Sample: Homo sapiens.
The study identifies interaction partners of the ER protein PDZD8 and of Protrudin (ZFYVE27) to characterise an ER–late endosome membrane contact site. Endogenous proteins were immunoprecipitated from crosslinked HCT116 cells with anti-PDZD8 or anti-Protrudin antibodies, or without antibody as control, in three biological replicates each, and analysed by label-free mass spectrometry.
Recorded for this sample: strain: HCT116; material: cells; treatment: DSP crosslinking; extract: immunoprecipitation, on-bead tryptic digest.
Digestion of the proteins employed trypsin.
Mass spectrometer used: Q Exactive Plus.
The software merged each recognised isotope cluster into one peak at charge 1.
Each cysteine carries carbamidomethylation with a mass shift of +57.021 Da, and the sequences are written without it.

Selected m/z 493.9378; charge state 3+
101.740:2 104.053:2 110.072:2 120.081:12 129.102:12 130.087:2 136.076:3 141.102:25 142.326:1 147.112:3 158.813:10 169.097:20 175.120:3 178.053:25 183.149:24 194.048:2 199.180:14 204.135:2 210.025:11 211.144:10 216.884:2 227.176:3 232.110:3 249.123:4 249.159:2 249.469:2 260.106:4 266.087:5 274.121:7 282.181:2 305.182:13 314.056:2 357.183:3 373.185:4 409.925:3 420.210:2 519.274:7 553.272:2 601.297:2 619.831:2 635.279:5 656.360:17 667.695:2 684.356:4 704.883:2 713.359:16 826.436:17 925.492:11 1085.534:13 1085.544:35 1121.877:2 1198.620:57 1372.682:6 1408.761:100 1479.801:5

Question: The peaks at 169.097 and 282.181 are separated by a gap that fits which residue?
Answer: The gap equals 113.084 and corresponds to leucine or isoleucine (L/I), which has a residue mass of 113.084.

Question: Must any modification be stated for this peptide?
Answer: No modifications to list.

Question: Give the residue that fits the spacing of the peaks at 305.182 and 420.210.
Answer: A residue mass of 115.027, that of aspartate (D), matches the observed gap of 115.028.

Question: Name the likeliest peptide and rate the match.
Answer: APIICVLGHVDTGK
Match probability: 0.99

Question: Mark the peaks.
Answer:
y1	147.112
y2	204.135
y3	305.182
y4	420.210
y5	519.274
y7	713.359
y7(2+)	357.183
y8	826.436
y10	1085.544
y11	1198.620
y12(2+)	656.360
y13	1408.761
y13(2+)	704.883
b2	169.097
b3	282.181
y1-H2O	129.102
y1-NH3	130.087
a2	141.102
precursor	1479.801
PI-CO internal	183.149
II-CO internal	199.180
PI internal	211.144
II internal	227.176
CV-CO internal	232.110
CV internal	260.106
IC internal	274.121
imm. H	110.072

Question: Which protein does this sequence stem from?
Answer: Eukaryotic translation initiation factor 5B (EIF5B, O60841), residues 631 to 644.

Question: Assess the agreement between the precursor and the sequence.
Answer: The theoretical value, m/z 493.9378, yields a relative error of 0.0 ppm.

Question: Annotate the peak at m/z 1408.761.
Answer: m/z 1408.761 corresponds to y13, i.e. the last 13 residues (PIICVLGHVDTGK), charge 1+.

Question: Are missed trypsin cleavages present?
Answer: No missed cleavages.